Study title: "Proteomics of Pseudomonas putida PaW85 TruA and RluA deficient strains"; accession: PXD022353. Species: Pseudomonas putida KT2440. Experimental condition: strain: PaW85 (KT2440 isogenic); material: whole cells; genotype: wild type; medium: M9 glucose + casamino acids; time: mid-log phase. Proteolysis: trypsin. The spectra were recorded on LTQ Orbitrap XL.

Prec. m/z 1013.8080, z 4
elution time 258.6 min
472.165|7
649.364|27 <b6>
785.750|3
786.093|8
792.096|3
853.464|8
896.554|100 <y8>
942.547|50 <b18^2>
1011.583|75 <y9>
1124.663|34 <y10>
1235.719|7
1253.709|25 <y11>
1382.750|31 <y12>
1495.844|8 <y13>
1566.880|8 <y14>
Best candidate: EILHGVPAIKGEIDKALVPC[Carbamidomethyl]MTIALEELDPVELAVLR, 0.90
Modified residues: carbamidomethylation on C20 | Elemental formula: C182H307N45O54S2 | Calculated mass: 4051.2101 Da | Cleavages seen: 9 of 36 | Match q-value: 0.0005 | Organism: Pseudomonas putida | Observed mass: 4051.203 Da